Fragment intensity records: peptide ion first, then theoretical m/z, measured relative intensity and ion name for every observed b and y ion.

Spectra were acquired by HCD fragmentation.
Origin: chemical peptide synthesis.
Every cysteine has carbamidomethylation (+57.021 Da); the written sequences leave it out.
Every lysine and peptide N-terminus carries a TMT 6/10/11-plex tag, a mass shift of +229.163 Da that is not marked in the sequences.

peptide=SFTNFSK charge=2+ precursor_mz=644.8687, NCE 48
> 317.202[100%] (b1)
> 376.276[33%] (y1)
> 463.308[29%] (y2)
> 464.271[36%] (b2)
> 565.318[22%] (b3)
> 610.376[12%] (y3)
> 679.361[25%] (b4)
> 724.419[4%] (y4)
> 825.467[3%] (y5)
> 826.430[3%] (b5)
> 913.462[1%] (b6)
> 972.535[1%] (y6)

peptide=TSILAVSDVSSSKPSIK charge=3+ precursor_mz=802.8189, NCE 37
> 331.218[27%] (b1)
> 376.276[100%] (y1)
> 418.250[31%] (b2)
> 489.360[19%] (y2)
> 515.855[8%] (y5(2+))
> 531.334[38%] (b3)
> 559.371[12%] (y6(2+))
> 576.392[8%] (y3)
> 602.887[8%] (y7(2+))
> 644.418[46%] (b4)
> 646.403[15%] (y8(2+))
> 673.445[88%] (y4)
> 695.937[35%] (y9(2+))
> 715.455[46%] (b5)
> 753.451[8%] (y10(2+))
> 796.967[15%] (y11(2+))
> 814.524[31%] (b6)
> 846.501[12%] (y12(2+))
> 867.506[19%] (b13(2+))
> 882.019[15%] (y13(2+))
> 901.556[8%] (b7)
> 938.561[12%] (y14(2+))
> 959.549[8%] (b15(2+))
> 995.103[4%] (y15(2+))
> 1016.583[31%] (b8)
> 1038.620[4%] (y16(2+))
> 1115.651[12%] (b9)
> 1202.683[8%] (b10)
> 1291.799[8%] (y8)
> 1376.747[8%] (b12)

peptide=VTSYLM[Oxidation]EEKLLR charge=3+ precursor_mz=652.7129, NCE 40
> 175.119[100%] (y1)
> 288.203[10%] (y2)
> 329.239[45%] (b1)
> 379.776[20%] (y4(2+))
> 401.287[8%] (y3)
> 430.286[23%] (b2)
> 444.297[18%] (y5(2+))
> 508.819[11%] (y6(2+))
> 517.318[57%] (b3)
> 680.382[73%] (b4)
> 758.545[8%] (y4)
> 763.926[2%] (y10(2+))
> 778.426[4%] (b9(2+))
> 793.466[37%] (b5)
> 814.450[2%] (y11(2+))
> 834.968[2%] (b10(2+))
> 887.588[8%] (y5)
> 891.510[2%] (b11(2+))
> 1016.630[11%] (y6)
> 1069.544[2%] (b7)

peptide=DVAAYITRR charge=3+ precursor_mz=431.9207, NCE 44
> 166.114[3%] (y2(2+))
> 175.119[90%] (y1)
> 216.638[2%] (y3(2+))
> 273.180[6%] (y4(2+))
> 331.220[2%] (y2)
> 345.197[85%] (b1)
> 354.711[5%] (y5(2+))
> 390.230[7%] (y6(2+))
> 425.748[7%] (y7(2+))
> 432.268[14%] (y3)
> 444.266[81%] (b2)
> 475.283[14%] (y8(2+))
> 515.303[100%] (b3)
> 545.352[5%] (y4)
> 586.340[61%] (b4)
> 708.415[2%] (y5)
> 749.403[10%] (b5)
> 779.452[3%] (y6)
> 850.489[2%] (y7)

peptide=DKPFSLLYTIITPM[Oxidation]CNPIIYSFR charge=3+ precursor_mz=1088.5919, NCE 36
> 175.119[6%] (y1)
> 322.187[2%] (y2)
> 345.197[10%] (b1)
> 351.731[2%] (b2(2+))
> 409.219[7%] (y3)
> 473.792[4%] (b4(2+))
> 517.308[23%] (b5(2+))
> 572.283[12%] (y4)
> 573.850[60%] (b6(2+))
> 630.392[100%] (b7(2+))
> 685.367[9%] (y5)
> 702.455[9%] (b2)
> 707.336[9%] (y11(2+))
> 711.924[79%] (b8(2+))
> 757.860[1%] (y12(2+))
> 762.447[84%] (b9(2+))
> 798.451[2%] (y6)
> 818.989[14%] (b10(2+))
> 875.531[5%] (b11(2+))
> 895.504[26%] (y7)
> 926.055[1%] (b12(2+))
> 946.576[4%] (b4)
> 1009.547[10%] (y8)
> 1033.608[7%] (b5)
> 1146.692[11%] (b6)
> 1169.577[14%] (y9)
> 1233.662[1%] (b17(2+))
> 1259.776[15%] (b7)
> 1316.613[2%] (y10)
> 1413.665[21%] (y11)
> 1422.840[6%] (b8)
> 1514.713[9%] (y12)
> 1523.887[6%] (b9)
> 1627.797[5%] (y13)
> 1636.971[4%] (b10)
> 1750.056[1%] (b11)

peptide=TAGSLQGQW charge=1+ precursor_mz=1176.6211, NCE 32
> 205.097[4%] (y1)
> 331.218[34%] (b1)
> 402.255[40%] (b2)
> 459.276[26%] (b3)
> 546.308[89%] (b4)
> 659.393[70%] (b5)
> 787.451[100%] (b6)
> 844.473[45%] (b7)
> 972.531[69%] (b8)

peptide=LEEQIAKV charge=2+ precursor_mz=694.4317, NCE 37
> 343.254[100%] (b1)
> 472.297[55%] (b2)
> 475.344[66%] (y2)
> 546.381[76%] (y3)
> 601.339[41%] (b3)
> 635.892[62%] (b7(2+))
> 659.465[34%] (y4)
> 729.398[95%] (b4)
> 787.524[23%] (y5)
> 842.482[56%] (b5)
> 913.519[45%] (b6)
> 916.567[38%] (y6)
> 1045.609[41%] (y7)

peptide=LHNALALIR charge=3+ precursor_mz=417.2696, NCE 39
> 175.119[31%] (y1)
> 240.660[49%] (b2(2+))
> 288.203[9%] (y2)
> 297.682[100%] (b3(2+))
> 333.200[25%] (b4(2+))
> 343.254[47%] (b1)
> 389.742[1%] (b5(2+))
> 401.287[12%] (y3)
> 472.324[37%] (y4)
> 480.313[42%] (b2)
> 585.408[14%] (y5)
> 594.356[5%] (b3)
> 656.445[6%] (y6)
> 665.393[2%] (b4)
> 770.488[2%] (y7)

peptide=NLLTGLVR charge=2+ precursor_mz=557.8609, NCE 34
> 175.119[100%] (y1)
> 274.187[4%] (y2)
> 344.213[33%] (b1)
> 387.271[2%] (y3)
> 444.293[8%] (y4)
> 457.297[24%] (b2)
> 545.341[15%] (y5)
> 570.381[27%] (b3)
> 658.425[17%] (y6)
> 671.429[13%] (b4)
> 728.450[42%] (b5)
> 771.509[15%] (y7)
> 841.534[49%] (b6)
> 940.603[24%] (b7)

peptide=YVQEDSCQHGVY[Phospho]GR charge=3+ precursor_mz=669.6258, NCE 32
> 175.119[18%] (y1)
> 232.140[5%] (y2)
> 384.663[52%] (y6(2+))
> 393.234[8%] (b1)
> 448.692[4%] (y7(2+))
> 475.170[15%] (y3)
> 492.302[19%] (b2)
> 528.708[9%] (y8(2+))
> 572.224[46%] (y9(2+))
> 574.238[15%] (y4)
> 620.361[17%] (b3)
> 629.737[5%] (y10(2+))
> 631.260[100%] (y5)
> 688.809[25%] (b9(2+))
> 717.319[17%] (b10(2+))
> 749.403[14%] (b4)
> 766.854[10%] (b11(2+))
> 768.319[38%] (y6)
> 807.822[5%] (y13(2+))
> 864.430[41%] (b5)
> 951.462[17%] (b6)
> 1111.493[11%] (b7)
> 1239.551[23%] (b8)